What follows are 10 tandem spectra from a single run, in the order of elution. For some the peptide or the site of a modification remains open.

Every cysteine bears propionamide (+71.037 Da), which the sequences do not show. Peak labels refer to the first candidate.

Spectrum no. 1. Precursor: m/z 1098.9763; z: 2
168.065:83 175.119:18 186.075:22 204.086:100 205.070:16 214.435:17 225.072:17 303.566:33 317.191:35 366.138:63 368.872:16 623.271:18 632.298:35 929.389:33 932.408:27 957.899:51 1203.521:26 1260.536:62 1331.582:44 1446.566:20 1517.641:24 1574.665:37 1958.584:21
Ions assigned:
175.119 → y1
317.191 → y3
623.271 → b7
632.298 → y6
929.389 → y20(2+)
932.408 → y9
957.899 → y21(2+)
1203.521 → y12
1260.536 → y13
1331.582 → y14
1517.641 → y16
1574.665 → y17
Suggested sequence: GPQGPGEGADAGPSSGQDAEDAAR (90%)
Calculated mass: 2195.9315 Da; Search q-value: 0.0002; Residues whose order the peaks leave open: G1-Q3, P5-E7, A9-D10, P13-S15, G16-D18, A19-D21

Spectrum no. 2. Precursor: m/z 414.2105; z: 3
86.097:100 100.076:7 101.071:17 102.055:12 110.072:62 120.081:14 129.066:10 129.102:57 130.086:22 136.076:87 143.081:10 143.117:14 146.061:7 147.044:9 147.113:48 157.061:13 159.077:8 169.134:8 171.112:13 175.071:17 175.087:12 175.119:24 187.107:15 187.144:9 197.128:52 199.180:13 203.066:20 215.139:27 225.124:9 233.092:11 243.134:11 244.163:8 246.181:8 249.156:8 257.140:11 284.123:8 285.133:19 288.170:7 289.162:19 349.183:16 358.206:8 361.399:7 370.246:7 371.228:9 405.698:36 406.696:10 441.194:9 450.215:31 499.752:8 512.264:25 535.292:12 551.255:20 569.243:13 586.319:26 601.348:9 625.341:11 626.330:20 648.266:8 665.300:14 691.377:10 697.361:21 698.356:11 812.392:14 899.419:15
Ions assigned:
86.097 → imm. L/I
101.071 → imm. Q
102.055 → a1
110.072 → imm. H
129.102 → y1-H2O
130.086 → y1-NH3
147.113 → y1
215.139 → a2
225.124 → b2-H2O
243.134 → b2
246.181 → y2
349.183 → y6(2+)
406.696 → y7(2+)
450.215 → y8(2+)
499.752 → y9(2+)
626.330 → y5
697.361 → y6
812.392 → y7
899.419 → y8
Suggested sequence: ELVSDAN[+0.9840]QHVK (75%); else ELVSDANQ[+0.9840]HVK (20%)

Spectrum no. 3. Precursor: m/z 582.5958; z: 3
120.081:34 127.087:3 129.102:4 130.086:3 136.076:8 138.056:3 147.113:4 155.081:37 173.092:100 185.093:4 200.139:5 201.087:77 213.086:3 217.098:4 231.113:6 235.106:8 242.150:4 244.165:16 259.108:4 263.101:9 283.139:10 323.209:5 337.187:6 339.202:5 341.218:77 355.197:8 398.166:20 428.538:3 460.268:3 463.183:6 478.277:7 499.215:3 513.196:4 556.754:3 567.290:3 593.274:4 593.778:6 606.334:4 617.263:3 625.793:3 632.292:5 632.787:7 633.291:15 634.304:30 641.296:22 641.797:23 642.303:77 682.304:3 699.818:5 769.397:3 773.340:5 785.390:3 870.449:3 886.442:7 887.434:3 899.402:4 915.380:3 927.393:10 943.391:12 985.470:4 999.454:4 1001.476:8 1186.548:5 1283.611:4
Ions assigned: no assignments
Suggested sequence: no confident match

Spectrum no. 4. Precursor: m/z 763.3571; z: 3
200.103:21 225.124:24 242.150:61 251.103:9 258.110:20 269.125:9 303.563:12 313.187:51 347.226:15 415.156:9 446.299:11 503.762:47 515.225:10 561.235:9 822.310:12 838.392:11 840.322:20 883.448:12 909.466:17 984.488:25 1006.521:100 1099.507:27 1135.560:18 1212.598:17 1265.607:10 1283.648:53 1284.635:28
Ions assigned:
269.125 → PGN internal
313.187 → IAQ internal
347.226 → y3
446.299 → y4
503.762 → y9(2+)
822.310 → b8-H2O
840.322 → b8
909.466 → y8
1006.521 → y9
1135.560 → y10
Suggested sequence: N[+0.9840]GSCGVSYIAQEPGNYEVSIK at M+1 (90%)
Calculated mass: 2286.0474 Da; Residues whose order the peaks leave open: N1-Y8, I9-Q11, G14-E17, S19-K21

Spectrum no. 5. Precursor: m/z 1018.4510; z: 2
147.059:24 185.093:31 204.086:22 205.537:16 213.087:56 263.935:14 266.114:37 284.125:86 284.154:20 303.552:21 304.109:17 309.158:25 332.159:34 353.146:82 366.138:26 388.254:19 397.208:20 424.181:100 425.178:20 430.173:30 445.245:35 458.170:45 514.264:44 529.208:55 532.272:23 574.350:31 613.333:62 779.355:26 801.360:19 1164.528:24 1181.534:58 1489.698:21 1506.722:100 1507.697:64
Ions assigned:
185.093 → a2
213.087 → b2
266.114 → b3-H2O
284.125 → b3
397.208 → APDL internal
430.173 → a4
458.170 → b4
529.208 → b5
779.355 → y7
1164.528 → y11-NH3
1181.534 → y11
1489.698 → y14-NH3
1506.722 → y14
Suggested sequence: DPACAPDLPAFSHGGFFTN at M+1 (90%)
Calculated mass: 2033.8942 Da; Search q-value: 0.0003; Residues whose order the peaks leave open: D1-P2, P6-L8, P9-S12, H13-N19

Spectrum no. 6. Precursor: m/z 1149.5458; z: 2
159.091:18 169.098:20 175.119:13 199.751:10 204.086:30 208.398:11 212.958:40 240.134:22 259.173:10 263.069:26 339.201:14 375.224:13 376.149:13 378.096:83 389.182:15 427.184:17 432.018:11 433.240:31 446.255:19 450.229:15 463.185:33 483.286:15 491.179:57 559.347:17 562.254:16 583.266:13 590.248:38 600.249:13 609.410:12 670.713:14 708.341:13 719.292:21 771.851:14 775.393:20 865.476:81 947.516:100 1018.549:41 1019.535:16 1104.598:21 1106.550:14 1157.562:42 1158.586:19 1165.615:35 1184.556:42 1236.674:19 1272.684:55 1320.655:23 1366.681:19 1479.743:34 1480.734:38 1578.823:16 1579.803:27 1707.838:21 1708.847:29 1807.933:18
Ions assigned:
169.098 → AP internal
263.069 → b2
375.224 → y3
378.096 → b3
389.182 → PQY internal
427.184 → b4-CH4SO
446.255 → y4
463.185 → a4
491.179 → b4
559.347 → y5
562.254 → a5
590.248 → b5
719.292 → b6
947.516 → y8
1018.549 → y9
1165.615 → y10
1236.674 → y11
1480.734 → y13
1579.803 → y14
1708.847 → y15
1807.933 → y16
Suggested sequence: DM[+15.9949]DLVEVN[+0.9840]EAFAPQYLAVEK (85%); else something else (15%)
Calculated mass: 2297.0773 Da; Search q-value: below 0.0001; Residues whose order the peaks leave open: D1-M2, N8-E9, P13-Y15, V18-K20

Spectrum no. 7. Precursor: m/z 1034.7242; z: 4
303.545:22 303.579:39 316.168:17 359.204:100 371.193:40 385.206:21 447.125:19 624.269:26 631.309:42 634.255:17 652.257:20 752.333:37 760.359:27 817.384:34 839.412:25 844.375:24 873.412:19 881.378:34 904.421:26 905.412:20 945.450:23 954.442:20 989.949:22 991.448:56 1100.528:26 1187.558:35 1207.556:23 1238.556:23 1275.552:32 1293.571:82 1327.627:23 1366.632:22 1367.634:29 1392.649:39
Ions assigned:
316.168 → y6(2+)
359.204 → y3
371.193 → IQE internal
624.269 → b5
631.309 → y6
752.333 → b6
760.359 → y7
817.384 → y8
881.378 → b7
904.421 → y9
945.450 → y19-H2O(2+)
954.442 → y19(2+)
991.448 → y10
1238.556 → b10
1275.552 → y13-H2O
1293.571 → y13
1392.649 → y14
Suggested sequence: MYTDIQEPM[+15.9949]LSAAQEQFGGNPFASLVSNTSSGEGSQPSR at M+1 (80%); else something else (20%)

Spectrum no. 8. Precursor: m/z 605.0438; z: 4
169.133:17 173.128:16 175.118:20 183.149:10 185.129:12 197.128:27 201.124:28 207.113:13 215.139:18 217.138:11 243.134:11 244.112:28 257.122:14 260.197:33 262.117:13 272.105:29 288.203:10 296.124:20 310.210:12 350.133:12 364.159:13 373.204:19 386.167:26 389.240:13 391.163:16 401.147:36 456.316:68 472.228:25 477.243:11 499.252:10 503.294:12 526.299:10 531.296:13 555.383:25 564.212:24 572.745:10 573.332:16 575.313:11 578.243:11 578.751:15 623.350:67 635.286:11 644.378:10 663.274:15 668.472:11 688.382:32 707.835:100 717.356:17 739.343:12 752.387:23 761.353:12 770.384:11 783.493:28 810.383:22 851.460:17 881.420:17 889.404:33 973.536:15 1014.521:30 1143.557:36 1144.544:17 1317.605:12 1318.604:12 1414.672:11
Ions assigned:
257.122 → b3
260.197 → y2
364.159 → EPH internal
386.167 → b4
389.240 → y3
391.163 → FNE internal
401.147 → PCE internal
472.228 → y11(3+)
477.243 → PHEL internal
499.252 → b5
526.299 → y4
564.212 → PCEY internal
623.350 → y5
707.835 → y11(2+)
752.387 → y6
851.460 → y7
889.404 → b8
1014.521 → y8
1143.557 → y9
1144.544 → y18(2+)
1317.605 → y10
1318.604 → y10 isotope
1414.672 → y11
Suggested sequence: GAQEIFNELPCEYVEPHELK at M+1 (99%)
Calculated mass: 2415.1417 Da; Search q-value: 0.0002; Residues whose order the peaks leave open: G1-A2, F6-E8, L19-K20

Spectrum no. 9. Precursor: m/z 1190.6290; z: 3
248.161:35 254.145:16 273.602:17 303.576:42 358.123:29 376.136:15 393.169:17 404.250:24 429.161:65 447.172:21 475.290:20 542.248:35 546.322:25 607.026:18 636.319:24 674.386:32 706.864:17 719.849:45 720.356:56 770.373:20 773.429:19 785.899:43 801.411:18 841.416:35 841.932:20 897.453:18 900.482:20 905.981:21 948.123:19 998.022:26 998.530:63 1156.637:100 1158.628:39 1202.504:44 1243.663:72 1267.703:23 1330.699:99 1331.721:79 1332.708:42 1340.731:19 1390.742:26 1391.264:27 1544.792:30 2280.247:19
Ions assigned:
248.161 → y2
404.250 → y4
475.290 → y5
546.322 → y6
674.386 → y7
706.864 → y16-NH3(2+)
1156.637 → y13
1243.663 → y14
1330.699 → y15
1544.792 → y17
Suggested sequence: ELPPSEFLQVAEATWLVLN[+0.9840]VSSPSGAAVQAAGVTK at M+2 (70%); else ELPPSEFLQVAEATWLVLNVSSPSGAAVQAAGVTK at M+3 (15%); else something else (15%)

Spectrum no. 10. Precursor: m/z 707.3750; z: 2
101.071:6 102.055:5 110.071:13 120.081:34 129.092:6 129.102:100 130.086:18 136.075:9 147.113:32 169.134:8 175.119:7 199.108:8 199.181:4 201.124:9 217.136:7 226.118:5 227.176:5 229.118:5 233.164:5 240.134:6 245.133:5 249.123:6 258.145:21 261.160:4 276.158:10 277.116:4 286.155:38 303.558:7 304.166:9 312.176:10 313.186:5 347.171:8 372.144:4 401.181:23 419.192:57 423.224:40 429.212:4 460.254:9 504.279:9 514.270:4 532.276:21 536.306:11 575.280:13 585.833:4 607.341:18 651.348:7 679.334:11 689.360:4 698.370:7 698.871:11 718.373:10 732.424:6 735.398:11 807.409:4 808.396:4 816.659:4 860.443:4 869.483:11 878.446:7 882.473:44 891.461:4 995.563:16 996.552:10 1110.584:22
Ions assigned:
101.071 → imm. Q
102.055 → imm. E
120.081 → imm. F
129.102 → y1-H2O
130.086 → y1-NH3
147.113 → y1
201.124 → DI-CO internal
229.118 → DI internal
233.164 → IF-CO internal
249.123 → FE-CO internal
258.145 → y2-H2O
261.160 → IF internal
276.158 → y2
277.116 → FE internal
286.155 → b2-H2O
304.166 → b2
313.186 → QAI internal
347.171 → FQA internal
401.181 → b3-H2O
419.192 → b3
423.224 → y3
460.254 → IFQA internal
504.279 → a4
514.270 → b4-H2O
532.276 → b4
536.306 → y4
607.341 → y5
651.348 → a5
679.334 → b5
698.370 → precursor-H2O(2+)
698.871 → precursor-NH3(2+)
718.373 → y6-NH3
735.398 → y6
807.409 → b6
860.443 → b7-H2O
878.446 → b7
882.473 → y7
995.563 → y8
1110.584 → y9
Suggested sequence: [+27.9949]-FKDIFQAIFEK (90%)
Calculated mass: 1412.7340 Da; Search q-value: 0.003; Residues whose order the peaks leave open: F1-K2

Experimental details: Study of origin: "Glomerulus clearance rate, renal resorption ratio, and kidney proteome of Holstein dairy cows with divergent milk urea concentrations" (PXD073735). Source organism: Bos taurus. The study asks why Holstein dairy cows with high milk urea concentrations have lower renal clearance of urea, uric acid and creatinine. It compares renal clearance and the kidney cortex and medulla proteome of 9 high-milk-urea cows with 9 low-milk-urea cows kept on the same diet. Experimental condition: strain: German Holstein; material: kidney cortex and medulla; medium: total mixed ration, 15% crude protein. Digest: trypsin. For these measurements the instrument was Q Exactive HF.